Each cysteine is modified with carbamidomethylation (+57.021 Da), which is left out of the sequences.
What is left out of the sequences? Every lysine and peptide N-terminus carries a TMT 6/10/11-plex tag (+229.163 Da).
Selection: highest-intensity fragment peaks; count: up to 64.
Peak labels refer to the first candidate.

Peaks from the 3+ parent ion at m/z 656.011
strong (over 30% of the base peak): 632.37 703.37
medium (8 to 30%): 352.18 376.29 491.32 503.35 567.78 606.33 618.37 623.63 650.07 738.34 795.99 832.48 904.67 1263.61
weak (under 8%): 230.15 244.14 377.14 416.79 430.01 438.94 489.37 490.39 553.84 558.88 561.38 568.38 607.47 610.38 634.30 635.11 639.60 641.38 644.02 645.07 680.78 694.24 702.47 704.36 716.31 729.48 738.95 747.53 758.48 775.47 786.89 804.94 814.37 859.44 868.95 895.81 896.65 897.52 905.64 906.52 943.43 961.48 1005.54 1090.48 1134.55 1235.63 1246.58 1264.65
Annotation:
376.29: y1 +K
491.32: y2 +D
606.33: y3 +D
703.37: y4 +P
352.18: y4++
832.48: y5 +E
961.48: y6 +E
1090.48: y7 +E
775.47: b4
438.94: b5++ +T
1005.54: b6 +E
503.35: b6++
1134.55: b7 +E
567.78: b7++
1263.61: b8 +E
632.37: b8++
680.78: b9++ +P
738.34: b10++ +D
795.99: b11++ +D
814.37: y5-H2O
758.48: b4-NH3
623.63: b8-H2O++ or b8-NH3++
650.07: p-H2O+++
377.14: y1 M+1
607.47: y3 M+1
704.36: y4 M+1
1264.65: b8 M+1
Plausible peptides: {"REFLTEEEPDDK": 0.99}
Modifications: only the fixed ones | Chemical formula: C80[13C]8H138N18[15N]2O30 | Calculated mass: 1965.0097 Da | Share of listed intensity explained: 76% | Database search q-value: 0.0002 | Protein: Cyclin-dependent kinase 8 (CDK8, P49336) | Taxon: Homo sapiens | Precursor neutral mass: 1965.011 Da | Order not shown by the fragments: R1-L4

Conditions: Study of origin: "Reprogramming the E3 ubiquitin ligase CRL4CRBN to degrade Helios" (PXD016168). Sample species: Homo sapiens. Sample conditions: run type: fraction series; strain: Jurkat; material: cells; health: T-cell acute lymphoblastic leukemia cell line; time: 4 hours; tmt channels: vehicle (DMSO) x3, ALV1 1 µM, ALV2 1 µM; fraction: 4. Digestion enzyme: trypsin. The peptide ions were fragmented by CID; the mass spectrometer was Orbitrap Fusion Lumos. Fragments were measured at unit resolution, so match them within 0.5 m/z.